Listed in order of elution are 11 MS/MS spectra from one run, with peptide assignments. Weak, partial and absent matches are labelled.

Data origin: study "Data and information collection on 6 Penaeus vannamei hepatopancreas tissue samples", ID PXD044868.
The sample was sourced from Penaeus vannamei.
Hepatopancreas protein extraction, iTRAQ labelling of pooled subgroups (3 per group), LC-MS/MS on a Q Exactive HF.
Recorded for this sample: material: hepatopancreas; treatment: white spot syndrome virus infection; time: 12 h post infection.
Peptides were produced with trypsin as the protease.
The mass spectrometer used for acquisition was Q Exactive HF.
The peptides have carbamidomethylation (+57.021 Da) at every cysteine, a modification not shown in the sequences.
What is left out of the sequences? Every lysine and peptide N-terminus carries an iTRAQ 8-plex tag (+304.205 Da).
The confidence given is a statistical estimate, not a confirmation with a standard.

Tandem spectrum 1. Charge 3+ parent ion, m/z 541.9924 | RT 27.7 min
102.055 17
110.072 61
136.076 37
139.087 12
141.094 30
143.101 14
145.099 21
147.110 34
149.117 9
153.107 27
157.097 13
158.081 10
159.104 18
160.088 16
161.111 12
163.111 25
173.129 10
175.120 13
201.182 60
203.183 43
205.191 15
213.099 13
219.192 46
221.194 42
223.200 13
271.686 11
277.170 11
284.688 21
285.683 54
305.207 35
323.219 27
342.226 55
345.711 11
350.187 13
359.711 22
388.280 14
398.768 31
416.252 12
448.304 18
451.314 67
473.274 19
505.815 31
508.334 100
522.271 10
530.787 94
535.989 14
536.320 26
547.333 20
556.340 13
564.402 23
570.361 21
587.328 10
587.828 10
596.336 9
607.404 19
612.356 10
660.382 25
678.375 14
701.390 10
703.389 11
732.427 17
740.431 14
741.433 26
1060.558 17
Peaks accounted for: 451.314 = y1; 564.402 = y2; 359.711 = b3^2; 416.252 = b4^2; 1060.558 = b7; 530.787 = b7^2; 587.328 = b8^2; 701.390 = b3-NH3; 522.271 = b7-NH3^2; 535.989 = prec-H2O^3; 536.320 = prec-NH3^3; 587.828 = b8^2 13C
Proposed sequence: RQ(deam)QLDGGIK (prob. 40%) or RQQ(deam)LDGGIK (prob. 20%)
Measured neutral mass: 1622.955 Da

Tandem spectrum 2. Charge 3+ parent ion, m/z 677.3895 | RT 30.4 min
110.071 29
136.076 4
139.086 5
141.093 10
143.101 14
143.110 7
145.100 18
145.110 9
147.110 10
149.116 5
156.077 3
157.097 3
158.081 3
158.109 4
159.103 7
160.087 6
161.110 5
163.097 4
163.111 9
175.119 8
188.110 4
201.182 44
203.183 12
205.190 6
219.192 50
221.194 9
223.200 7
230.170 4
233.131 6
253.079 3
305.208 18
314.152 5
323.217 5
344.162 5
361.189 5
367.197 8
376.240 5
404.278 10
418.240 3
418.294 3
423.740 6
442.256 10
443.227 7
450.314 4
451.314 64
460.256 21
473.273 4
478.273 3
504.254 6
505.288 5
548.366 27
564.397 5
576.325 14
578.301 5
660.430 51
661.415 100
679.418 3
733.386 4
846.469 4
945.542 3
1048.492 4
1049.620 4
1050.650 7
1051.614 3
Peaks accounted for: 451.314 = y1; 548.366 = y2; 733.386 = b3; 367.197 = b3^2; 846.469 = b4; 423.740 = b4^2; 945.542 = b5; 473.273 = b5^2; 110.071 = H immonium; 136.076 = Y immonium; 305.208 = intact tag
Proposed sequence: HYQIVIDTAHPK (prob. 25%)
Measured neutral mass: 2029.147 Da

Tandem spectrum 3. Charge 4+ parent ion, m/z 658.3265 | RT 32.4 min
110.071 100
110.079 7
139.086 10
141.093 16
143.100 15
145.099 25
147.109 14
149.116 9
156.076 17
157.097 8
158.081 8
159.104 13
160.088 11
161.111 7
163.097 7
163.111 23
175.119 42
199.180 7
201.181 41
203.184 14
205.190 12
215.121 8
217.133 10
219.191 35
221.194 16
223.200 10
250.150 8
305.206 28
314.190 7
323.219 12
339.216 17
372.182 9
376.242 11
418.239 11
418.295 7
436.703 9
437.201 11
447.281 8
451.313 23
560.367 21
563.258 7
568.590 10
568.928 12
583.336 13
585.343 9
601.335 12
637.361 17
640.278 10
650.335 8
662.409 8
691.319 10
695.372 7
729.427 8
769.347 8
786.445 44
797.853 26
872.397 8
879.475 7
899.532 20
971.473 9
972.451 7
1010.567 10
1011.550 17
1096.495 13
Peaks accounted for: 175.119 = y1; 729.427 = y6; 786.445 = y7; 899.532 = y8; 250.150 = b2^2; 372.182 = b4^2; 872.397 = b5; 436.703 = b5^2; 971.473 = b6; 769.347 = b12^2; 797.853 = b13^2; 110.071 = H immonium
Proposed sequence: GHDEEVHGEDGAGHIGALLQER (prob. 90%)
PTMs: only the fixed ones
Calculated monoisotopic mass: 2629.2788 Da
Mass error: -0.7 ppm
Bonds covered: 10 of 21
Protein: Putative carboxypeptidase PM20D1.2-like (C7M84_022929, A0A3R7PEL8)
Measured neutral mass: 2629.277 Da
Residues whose order the peaks leave open: G1-H2, D3-E4, H7-A12, A17-E21

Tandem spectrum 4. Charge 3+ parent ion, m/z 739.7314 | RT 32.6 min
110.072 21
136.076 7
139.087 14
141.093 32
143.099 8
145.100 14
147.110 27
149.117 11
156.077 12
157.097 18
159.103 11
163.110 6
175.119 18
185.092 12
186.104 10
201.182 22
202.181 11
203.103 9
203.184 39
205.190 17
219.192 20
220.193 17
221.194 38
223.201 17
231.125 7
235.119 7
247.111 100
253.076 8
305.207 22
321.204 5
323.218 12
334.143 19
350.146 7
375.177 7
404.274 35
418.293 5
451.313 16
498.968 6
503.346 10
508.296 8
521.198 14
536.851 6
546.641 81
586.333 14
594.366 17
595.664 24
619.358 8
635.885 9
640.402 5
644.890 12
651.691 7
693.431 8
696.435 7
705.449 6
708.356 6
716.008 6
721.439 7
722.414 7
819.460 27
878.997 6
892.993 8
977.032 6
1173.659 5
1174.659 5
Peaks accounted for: 247.111 = y2; 334.143 = y3; 404.274 = b1; 503.346 = b2; 640.402 = b3; 536.851 = b4^2; 594.366 = b5^2; 644.890 = b6^2; 819.460 = b9^2; 892.993 = b10^2; 635.885 = b6-H2O^2; 977.032 = b12-H2O^2; 350.146 = int. PHD; 110.072 = H immonium
Proposed sequence: VVHKDTPHDFVSPM (prob. 99%)
PTMs: only the fixed ones
Calculated monoisotopic mass: 2216.1873 Da
Mass error: -6.7 ppm
Bonds covered: 10 of 13
Protein: Xaa-Pro aminopeptidase 2 (C7M84_012074, A0A423UA16)
Measured neutral mass: 2216.172 Da
Residues whose order the peaks leave open: P7-D9, P13-M14

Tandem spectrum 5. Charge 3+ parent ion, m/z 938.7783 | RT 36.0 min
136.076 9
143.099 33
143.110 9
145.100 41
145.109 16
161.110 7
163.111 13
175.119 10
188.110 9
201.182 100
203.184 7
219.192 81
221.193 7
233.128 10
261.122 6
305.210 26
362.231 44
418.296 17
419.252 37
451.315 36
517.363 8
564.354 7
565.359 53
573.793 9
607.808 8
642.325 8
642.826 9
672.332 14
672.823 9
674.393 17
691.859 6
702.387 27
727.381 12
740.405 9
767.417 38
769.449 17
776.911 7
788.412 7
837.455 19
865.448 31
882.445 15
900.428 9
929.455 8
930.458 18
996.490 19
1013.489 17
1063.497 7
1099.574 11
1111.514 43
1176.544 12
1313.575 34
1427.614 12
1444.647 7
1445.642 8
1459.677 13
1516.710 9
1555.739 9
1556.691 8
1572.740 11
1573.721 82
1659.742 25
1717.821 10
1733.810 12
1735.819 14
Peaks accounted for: 451.315 = y1; 740.405 = y4; 900.428 = y5; 1063.497 = y6; 418.296 = b1; 517.363 = b2; 769.449 = b4; 607.808 = b8^2; 672.332 = b9^2; 1733.810 = b12-NH3; 136.076 = Y immonium; 305.210 = intact tag
Proposed sequence: IVHDPSM(ox)NEPYFYCSSDK via the M+1 peak (prob. 70%) or IVHDP(ox)SMNEPYFYCSSDK via the M+1 peak (prob. 10%) or IVHDPSM(ox)N(deam)EPYFYCSSDK (prob. 10%)
Measured neutral mass: 2813.313 Da (M+1 peak)

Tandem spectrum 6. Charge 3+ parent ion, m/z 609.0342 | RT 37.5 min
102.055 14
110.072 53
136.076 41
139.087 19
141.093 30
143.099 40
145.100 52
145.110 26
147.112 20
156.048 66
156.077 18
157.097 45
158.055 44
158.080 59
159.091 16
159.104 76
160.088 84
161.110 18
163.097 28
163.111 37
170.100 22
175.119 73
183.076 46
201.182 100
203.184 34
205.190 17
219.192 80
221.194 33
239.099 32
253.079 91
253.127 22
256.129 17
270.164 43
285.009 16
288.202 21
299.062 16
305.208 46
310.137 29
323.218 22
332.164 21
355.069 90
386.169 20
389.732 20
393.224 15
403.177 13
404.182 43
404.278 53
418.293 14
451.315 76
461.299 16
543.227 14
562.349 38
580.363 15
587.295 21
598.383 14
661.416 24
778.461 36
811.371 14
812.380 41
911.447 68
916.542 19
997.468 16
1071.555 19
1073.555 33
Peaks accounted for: 451.315 = y1; 580.363 = y2; 778.461 = y4; 389.732 = y4^2; 562.349 = b3; 661.416 = b4; 916.542 = b7-H2O; 102.055 = E immonium
Proposed sequence: GTVVSVSIPTEK (prob. 70%)
Measured neutral mass: 1824.081 Da

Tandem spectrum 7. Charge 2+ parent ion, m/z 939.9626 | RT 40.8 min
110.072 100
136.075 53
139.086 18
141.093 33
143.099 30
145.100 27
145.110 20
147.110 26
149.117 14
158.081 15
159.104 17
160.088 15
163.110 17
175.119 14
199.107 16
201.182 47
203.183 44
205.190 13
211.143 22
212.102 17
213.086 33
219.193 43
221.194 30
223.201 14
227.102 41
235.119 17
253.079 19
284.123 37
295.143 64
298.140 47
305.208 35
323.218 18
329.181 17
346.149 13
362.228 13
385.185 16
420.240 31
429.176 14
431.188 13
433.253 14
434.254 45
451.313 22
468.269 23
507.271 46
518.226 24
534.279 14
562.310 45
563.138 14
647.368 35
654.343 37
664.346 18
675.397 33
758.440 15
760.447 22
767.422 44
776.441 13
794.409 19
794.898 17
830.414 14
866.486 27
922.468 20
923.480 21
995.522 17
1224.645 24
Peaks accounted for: 518.226 = y5; 507.271 = b2; 654.343 = b3; 767.422 = b4; 866.486 = b5; 995.522 = b6; 1224.645 = b8; 794.409 = b11^2; 110.072 = H immonium
Proposed sequence: SDFIVETQHPEAMA (prob. 99%)
PTMs: only the fixed ones
Calculated monoisotopic mass: 1877.9136 Da
Mass error: -1.6 ppm
Bonds covered: 8 of 13
Measured neutral mass: 1877.911 Da
Residues whose order the peaks leave open: S1-D2, T7-Q8, P10-E11, A12-A14

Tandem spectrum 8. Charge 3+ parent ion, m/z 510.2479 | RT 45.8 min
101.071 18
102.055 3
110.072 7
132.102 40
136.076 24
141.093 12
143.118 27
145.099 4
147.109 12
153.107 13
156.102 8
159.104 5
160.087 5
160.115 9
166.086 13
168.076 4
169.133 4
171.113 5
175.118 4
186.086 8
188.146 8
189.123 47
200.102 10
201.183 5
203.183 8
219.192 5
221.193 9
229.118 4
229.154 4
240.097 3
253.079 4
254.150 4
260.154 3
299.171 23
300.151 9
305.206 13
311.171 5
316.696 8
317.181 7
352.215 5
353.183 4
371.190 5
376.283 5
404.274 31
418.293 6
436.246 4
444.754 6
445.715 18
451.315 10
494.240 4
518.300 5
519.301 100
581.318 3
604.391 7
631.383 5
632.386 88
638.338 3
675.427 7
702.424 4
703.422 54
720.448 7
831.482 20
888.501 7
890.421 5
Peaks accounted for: 166.086 = y1; 581.318 = b2; 638.338 = b3; 890.421 = b5; 445.715 = b5^2; 494.240 = b6^2; 102.055 = E immonium; 110.072 = H immonium; 136.076 = Y immonium
Proposed sequence: FEGHDPVNYF (prob. 50%)
Measured neutral mass: 1527.722 Da

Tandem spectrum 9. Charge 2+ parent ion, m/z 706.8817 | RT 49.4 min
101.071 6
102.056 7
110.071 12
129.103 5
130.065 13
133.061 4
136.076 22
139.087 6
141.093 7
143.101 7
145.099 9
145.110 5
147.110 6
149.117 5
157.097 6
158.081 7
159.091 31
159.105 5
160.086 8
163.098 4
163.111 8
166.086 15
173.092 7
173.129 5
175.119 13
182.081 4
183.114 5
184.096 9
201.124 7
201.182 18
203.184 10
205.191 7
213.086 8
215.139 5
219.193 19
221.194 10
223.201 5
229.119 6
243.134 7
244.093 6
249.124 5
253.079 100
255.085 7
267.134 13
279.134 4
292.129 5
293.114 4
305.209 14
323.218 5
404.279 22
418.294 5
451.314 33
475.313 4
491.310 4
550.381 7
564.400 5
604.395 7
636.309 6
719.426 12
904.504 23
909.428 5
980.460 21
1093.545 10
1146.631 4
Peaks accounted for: 166.086 = y1; 267.134 = y2; 404.279 = b1; 491.310 = b2; 604.395 = b3; 719.426 = b4; 904.504 = b6; 1146.631 = b8; 249.124 = y2-H2O; 101.071 = Q immonium; 102.056 = E immonium
Proposed sequence: VSIDGQLETF (prob. 99%)
PTMs: only the fixed ones
Calculated monoisotopic mass: 1411.7502 Da
Mass error: -0.9 ppm
Bonds covered: 7 of 9
Measured neutral mass: 1411.749 Da
Residues whose order the peaks leave open: G5-Q6, L7-E8

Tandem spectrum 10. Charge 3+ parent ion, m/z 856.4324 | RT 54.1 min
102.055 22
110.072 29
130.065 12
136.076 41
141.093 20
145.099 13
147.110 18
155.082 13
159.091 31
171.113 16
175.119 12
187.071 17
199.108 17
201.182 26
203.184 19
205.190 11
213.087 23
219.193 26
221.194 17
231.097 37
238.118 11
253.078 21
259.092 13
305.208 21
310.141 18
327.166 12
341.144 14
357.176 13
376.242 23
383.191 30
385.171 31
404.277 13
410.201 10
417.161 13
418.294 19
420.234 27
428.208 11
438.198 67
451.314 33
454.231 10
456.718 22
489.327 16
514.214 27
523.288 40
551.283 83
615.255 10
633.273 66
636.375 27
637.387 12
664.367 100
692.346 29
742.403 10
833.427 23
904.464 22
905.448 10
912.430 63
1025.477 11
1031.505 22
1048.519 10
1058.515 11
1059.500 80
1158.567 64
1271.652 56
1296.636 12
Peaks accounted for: 633.273 = y6; 1296.636 = y12; 420.234 = b1; 692.346 = b4; 912.430 = b6; 1059.500 = b7; 1158.567 = b8; 1271.652 = b9; 102.055 = y1-H2O; 231.097 = y2-H2O; 417.161 = y4-H2O; 615.255 = y6-H2O; 1031.505 = a7; 310.141 = int. PPD; 341.144 = int. PDQ; 357.176 = int. DQI; 385.171 = int. PTGE; 438.198 = int. PPDQ; 454.231 = int. PDQI; 514.214 = int. PTGEE; 551.283 = int. PPDQI; 664.367 = int. PPDQII; 136.076 = Y immonium
Proposed sequence: DTGNYGFVLPPDQIIPTGEET (prob. 90%)
PTMs: only the fixed ones
Calculated monoisotopic mass: 2566.2746 Da
Mass error: +0.3 ppm
Bonds covered: 7 of 20
Protein: Carboxypeptidase B (C7M84_024973, A0A3R7SYN4)
Measured neutral mass: 2566.275 Da
Residues whose order the peaks leave open: T2-N4, Y5-G6, P10-I15, P16-T21

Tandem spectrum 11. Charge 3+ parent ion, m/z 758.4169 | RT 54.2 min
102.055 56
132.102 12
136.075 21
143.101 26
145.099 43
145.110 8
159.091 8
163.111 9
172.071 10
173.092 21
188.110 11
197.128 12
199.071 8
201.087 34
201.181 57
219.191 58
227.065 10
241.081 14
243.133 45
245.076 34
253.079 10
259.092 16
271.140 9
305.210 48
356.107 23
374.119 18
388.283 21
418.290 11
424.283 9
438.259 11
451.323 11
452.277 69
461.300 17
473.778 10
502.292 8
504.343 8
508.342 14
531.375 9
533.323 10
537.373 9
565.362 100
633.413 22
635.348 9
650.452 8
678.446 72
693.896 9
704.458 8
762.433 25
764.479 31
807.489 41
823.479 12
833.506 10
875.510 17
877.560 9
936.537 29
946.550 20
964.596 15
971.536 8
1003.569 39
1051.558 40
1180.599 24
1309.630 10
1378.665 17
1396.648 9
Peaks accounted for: 132.102 = y1; 764.479 = y4; 877.560 = y5; 964.596 = y6; 452.277 = b1; 565.362 = b2; 678.446 = b3; 807.489 = b4; 936.537 = b5; 1051.558 = b6; 1180.599 = b7; 1309.630 = b8; 971.536 = b11^2; 243.133 = y2-H2O; 1378.665 = b9-H2O; 424.283 = a1; 537.373 = a2; 650.452 = a3; 356.107 = int. EED-H2O; 374.119 = int. EED; 704.458 = int. SLKA; 102.055 = E immonium; 305.210 = intact tag
Proposed sequence: FLIEEDEESLKAEL (prob. 99%)
PTMs: only the fixed ones
Calculated monoisotopic mass: 2272.2300 Da
Mass error: -0.5 ppm
Bonds covered: 12 of 13
Measured neutral mass: 2272.229 Da
Residues whose order the peaks leave open: A12-E13